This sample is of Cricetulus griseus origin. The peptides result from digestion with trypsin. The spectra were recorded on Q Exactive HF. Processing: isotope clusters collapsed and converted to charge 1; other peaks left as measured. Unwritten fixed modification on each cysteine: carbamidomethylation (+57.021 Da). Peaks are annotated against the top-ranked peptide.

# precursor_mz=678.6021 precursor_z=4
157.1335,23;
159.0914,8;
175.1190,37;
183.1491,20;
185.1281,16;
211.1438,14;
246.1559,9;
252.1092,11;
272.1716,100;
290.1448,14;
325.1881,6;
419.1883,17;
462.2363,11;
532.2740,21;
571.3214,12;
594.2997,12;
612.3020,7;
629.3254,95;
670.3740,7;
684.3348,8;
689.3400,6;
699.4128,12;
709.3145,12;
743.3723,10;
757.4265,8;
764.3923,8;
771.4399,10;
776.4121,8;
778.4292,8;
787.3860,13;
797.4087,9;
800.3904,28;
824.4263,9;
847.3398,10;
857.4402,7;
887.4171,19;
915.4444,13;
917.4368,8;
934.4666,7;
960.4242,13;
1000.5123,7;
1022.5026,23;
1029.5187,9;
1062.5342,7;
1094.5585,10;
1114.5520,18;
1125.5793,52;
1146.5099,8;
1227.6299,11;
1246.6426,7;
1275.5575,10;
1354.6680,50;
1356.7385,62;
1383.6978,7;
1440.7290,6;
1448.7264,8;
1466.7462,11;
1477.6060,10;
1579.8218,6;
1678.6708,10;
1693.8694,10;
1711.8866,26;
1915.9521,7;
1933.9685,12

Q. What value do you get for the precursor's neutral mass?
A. 2710.379 Da, where the mass equals 4 times (m/z − 1.00728).

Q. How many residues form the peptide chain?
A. Peptide length = 26 residues.

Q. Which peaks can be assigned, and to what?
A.
  175.1190 y1
  290.1448 y2
  419.1883 y3
  532.2740 y4
  629.3254 y5
  743.3723 y6
  800.3904 y7
  887.4171 y8
  1000.5123 y9
  1114.5520 y10
  1227.6299 y11
  1933.9685 y18
  185.1281 b2
  778.4292 b8
  1246.6426 b13
  1383.6978 b14
  1711.8866 b17
  612.3020 y5-NH3
  1448.7264 y13-NH3
  1915.9521 y18-H2O
  325.1881 b4-H2O
  1466.7462 b15-H2O
  1579.8218 b16-H2O
  1693.8694 b17-H2O
  157.1335 a2
  183.1491 internal PL-CO
  211.1438 internal PL
  252.1092 internal HN

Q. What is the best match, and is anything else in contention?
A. LASALAHNPNSGLHTINLSGNPLEDR
Probability: 0.99

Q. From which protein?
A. Leucine-rich repeat-containing protein 16A (I79_008723, G3HDV7), residues 266 to 291 (shared; other genes: 3).